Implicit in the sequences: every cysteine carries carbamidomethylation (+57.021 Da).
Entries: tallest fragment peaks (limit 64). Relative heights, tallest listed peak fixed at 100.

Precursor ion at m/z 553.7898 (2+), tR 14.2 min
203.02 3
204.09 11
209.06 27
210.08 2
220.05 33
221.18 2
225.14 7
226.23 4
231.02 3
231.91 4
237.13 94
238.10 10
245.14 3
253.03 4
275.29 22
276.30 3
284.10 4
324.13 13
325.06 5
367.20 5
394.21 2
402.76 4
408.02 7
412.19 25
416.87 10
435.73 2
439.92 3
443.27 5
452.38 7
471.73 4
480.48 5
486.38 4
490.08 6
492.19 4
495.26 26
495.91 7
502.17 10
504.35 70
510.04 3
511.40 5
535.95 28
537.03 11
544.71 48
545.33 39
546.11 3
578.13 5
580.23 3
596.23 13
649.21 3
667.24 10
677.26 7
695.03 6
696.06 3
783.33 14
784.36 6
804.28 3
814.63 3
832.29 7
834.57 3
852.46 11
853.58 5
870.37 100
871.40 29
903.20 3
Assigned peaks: {"204.09": "y2", "275.29": "y3", "412.19": "y4", "783.33": "y8", "870.37": "y9", "435.73": "y9^2+", "504.35": "y10^2+", "237.13": "b2", "324.13": "b3", "495.26": "b5", "596.23": "b6", "832.29": "b8", "416.87": "b8^2+", "394.21": "y4-H2O", "852.46": "y9-H2O", "677.26": "b7-H2O", "209.06": "a2", "544.71": "parent-H2O^2+", "784.36": "y8 M+1", "853.58": "y9-H2O M+1", "871.40": "y9 M+1"}
Peptide: VHSGNTVHAGK
Match confidence: almost certain
Theoretical neutral mass: 1105.5629 Da
Error: +2.0 ppm
Intensity explained: 66%
Bond coverage: 8 of 10
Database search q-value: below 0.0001
Protein match: Protein-arginine kinase activator protein (mcsA, P37569)
Taxon: Bacillus subtilis
Residues whose order the peaks leave open: G4-N5, G10-K11

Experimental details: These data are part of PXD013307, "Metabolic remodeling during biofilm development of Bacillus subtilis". Sample source (organism): Bacillus subtilis subsp. subtilis NCIB 3610 = ATCC 6051 = DSM 10. Recorded for this sample: strain: NCIB 3610; material: pellicle biofilm cells; time: 28 h. The proteins underwent trypsin digestion. Fragmented using HCD. Fragment m/z values are accurate only to about 0.5.